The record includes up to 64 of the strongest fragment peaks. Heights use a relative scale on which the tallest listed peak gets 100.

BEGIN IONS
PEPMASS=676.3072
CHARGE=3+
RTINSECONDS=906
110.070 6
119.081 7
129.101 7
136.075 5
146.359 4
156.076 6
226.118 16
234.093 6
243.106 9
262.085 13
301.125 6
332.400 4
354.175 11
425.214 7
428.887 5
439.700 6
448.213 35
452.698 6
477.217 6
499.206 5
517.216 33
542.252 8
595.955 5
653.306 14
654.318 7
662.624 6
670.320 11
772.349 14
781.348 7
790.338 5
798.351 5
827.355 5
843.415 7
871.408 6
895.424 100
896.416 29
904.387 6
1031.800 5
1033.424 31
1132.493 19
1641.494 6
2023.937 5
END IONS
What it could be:
  TC[+57.0215]SKPSENEVPQQAIDSH (prob. 99%)
Modifications: carbamidomethylation on C2
Formula: C82H131N25O33S
Mass error: -3.2 ppm
Intensity explained: 69%
Backbone bonds with an ion: 10 of 17
From protein: Transforming acidic coiled-coil-containing protein 1 (TACC1, O75410)
Protein positions: 113-130
Termini: one end was not made by the enzyme
Assignments: imm. H 110.070; y1 156.076; internal PQ 226.118; a2 234.093; y2 243.106; b2 262.085; internal PQQ 354.175; internal PQQA 425.214; y8-NH3²⁺ 439.700; y8²⁺ 448.213; b8²⁺ 452.698; b4 477.217; b9²⁺ 517.216; y5 542.252; y6 670.320; y7-NH3 781.348; b7 790.338; y8 895.424; b8 904.387; b9 1033.424; b10 1132.493

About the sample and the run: Organism(s): Homo sapiens. Conditions of this sample: material: colon biopsy tissue; clinical group: severe ulcerative colitis; treatment: none (no infliximab history). Proteolysis: trypsin. The fragmentation method was HCD, and the measurements were made on Orbitrap Exploris 480.